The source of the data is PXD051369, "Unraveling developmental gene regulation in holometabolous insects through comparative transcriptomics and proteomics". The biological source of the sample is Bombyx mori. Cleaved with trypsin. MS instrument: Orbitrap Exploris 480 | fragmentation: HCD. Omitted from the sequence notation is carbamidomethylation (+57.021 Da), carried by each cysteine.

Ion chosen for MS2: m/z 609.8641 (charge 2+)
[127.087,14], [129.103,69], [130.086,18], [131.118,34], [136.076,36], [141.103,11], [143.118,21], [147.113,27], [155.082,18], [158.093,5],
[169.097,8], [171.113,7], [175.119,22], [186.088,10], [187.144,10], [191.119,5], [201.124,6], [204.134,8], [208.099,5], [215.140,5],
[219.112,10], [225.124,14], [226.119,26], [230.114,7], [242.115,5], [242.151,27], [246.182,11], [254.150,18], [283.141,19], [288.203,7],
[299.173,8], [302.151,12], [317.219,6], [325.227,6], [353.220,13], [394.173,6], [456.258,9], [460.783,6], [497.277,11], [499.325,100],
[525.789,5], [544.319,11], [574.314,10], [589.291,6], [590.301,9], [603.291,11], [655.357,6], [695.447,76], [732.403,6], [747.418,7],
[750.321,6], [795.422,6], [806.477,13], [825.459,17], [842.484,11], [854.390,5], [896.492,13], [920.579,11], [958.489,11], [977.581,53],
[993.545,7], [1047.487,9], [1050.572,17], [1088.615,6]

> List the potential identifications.
IQGPQPVPGVVK
Match confidence: high

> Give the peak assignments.
y1-H2O at 129.103, y1-NH3 at 130.086, y1 at 147.113, b2-NH3 at 225.124, b2 at 242.151, y2 at 246.182, int(VPG) at 254.150, int(QGP) at 283.141, b3 at 299.173, int(VPGV) at 353.220, y9++ at 460.783, y5 at 499.325, y7 at 695.447, y8-NH3 at 806.477, y10 at 977.581, y11-NH3 at 1088.615

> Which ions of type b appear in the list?
b2 and b3.

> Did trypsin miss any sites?
None were missed.

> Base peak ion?
The ion at m/z 499.325 is y5, corresponding to the last 5 residues (PGVVK), charge 1+.